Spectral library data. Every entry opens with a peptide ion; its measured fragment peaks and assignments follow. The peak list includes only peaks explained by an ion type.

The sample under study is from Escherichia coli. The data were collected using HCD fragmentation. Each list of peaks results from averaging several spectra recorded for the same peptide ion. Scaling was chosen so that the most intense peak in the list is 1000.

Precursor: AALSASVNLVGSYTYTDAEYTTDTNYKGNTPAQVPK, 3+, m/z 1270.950
226.155 , 94 y2-H2O
244.166 , 607 y2
256.166 , 159 b3
283.140 , 352 internal-SVN-H2O
297.156 , 85 internal-PAQ
301.151 , 207 internal-SVN
325.187 , 198 b4-H2O
343.195 , 165 b4
343.237 , 126 y3
370.171 , 113 internal-GNTP
414.235 , 305 b5
483.254 , 237 b6-H2O
493.278 , 205 internal-PAQVP
501.268 , 161 b6
511.287 , 97 y10-H2O++
582.324 , 260 b7-H2O
600.335 , 134 b7
639.383 , 397 y6
696.366 , 151 b8-H2O
697.364 , 155 b8-NH3
714.381 , 225 b8
740.435 , 131 y7
809.452 , 189 b9-H2O
810.441 , 186 b9-NH3
827.463 , 587 b9
908.519 , 136 b10-H2O
911.495 , 302 y9
926.535 , 157 b10
927.526 , 84 b10 isotope
949.464 , 105 y17++
1039.585 , 120 y10
1049.506 , 141 y19++
1157.559 , 164 y21++
1239.076 , 146 y22++
1289.602 , 282 y23++
1371.130 , 193 y24++
1414.656 , 221 y25++
1417.739 , 177 y13
1434.151 , 95 y26-H2O++
1434.645 , 230 y26-NH3++
1443.150 , 1000 y26++
1484.176 , 121 y27-NH3++
1492.685 , 465 y27++
1549.223 , 159 y28++
1606.238 , 245 y29++
1606.743 , 529 y29++ isotope
Reliability: 99%

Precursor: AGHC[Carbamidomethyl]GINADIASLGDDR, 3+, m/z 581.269
175.119 , 645 y1
258.145 , 186 internal-SLG
290.146 , 969 y2
448.688 , 295 b9++
568.266 , 139 a6
575.278 , 389 y5
596.262 , 271 b6
733.347 , 1000 y7
846.429 , 171 y8
896.367 , 873 b9
Reliability: 99%